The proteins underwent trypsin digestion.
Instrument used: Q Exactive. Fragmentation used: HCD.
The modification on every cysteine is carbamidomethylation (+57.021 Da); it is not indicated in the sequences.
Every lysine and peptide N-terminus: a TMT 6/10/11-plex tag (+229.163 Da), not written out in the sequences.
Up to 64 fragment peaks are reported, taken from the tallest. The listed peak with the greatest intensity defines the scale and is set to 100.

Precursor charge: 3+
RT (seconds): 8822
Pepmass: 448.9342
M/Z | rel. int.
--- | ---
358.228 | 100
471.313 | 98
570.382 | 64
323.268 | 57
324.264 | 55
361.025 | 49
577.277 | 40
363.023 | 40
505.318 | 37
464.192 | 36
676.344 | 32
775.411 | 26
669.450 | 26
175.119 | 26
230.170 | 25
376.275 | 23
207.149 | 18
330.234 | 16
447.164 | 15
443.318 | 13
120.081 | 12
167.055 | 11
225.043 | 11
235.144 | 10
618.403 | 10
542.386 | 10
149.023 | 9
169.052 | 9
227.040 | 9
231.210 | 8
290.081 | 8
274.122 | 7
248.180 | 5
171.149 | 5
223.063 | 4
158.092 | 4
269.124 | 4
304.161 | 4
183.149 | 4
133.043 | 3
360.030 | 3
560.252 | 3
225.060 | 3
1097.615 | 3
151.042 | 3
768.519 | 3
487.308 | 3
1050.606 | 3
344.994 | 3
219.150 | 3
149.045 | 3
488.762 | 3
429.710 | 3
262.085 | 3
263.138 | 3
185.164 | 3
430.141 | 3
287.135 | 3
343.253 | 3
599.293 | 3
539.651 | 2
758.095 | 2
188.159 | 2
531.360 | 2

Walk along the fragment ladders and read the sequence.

For precursor m/z 448.9342 and charge 3+: neutral mass 1343.781 Da.

y ions, from the C-terminus, starting at water plus a proton (19.018):
y1 175.119: +156.101 = R
y2 304.161: +129.042 = E
y3 464.192: +160.031 = C(+57.02)
y4 577.277: +113.085 = L/I
y5 676.344: +99.067 = V
y6 775.411: +99.067 = V
Remaining mass between the last y ion and MH+: 569.38 = a gap (residues unknown)

Take a proton (1.007) as the start and read the b series from the N-terminus:
b1 358.228: +357.221 = Q with the terminal +229.16
b2 471.313: +113.085 = L/I
b3 570.382: +99.069 = V
b4 669.450: +99.068 = V
b5 768.519: +99.069 = V

Peptide: QLVVVLCER | calculated mass: 1343.780 Da. These steps cannot tell L from I.

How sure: 99%
Labelled peaks: y1 175.119, y2 304.161, y3 464.192, y4 577.277, y5 676.344, y6 775.411, b1 358.228, b2 471.313, b3 570.382, b4 669.450, b5 768.519, y1-NH3 158.092, y2-NH3 287.135, y3-NH3 447.164, y4-NH3 560.252, a1 330.234, a2 443.318, a3 542.386, internal-CE-CO 262.085, internal-LC 274.122, internal-CE 290.081, immonium C(cam) 133.043, intact tag 230.170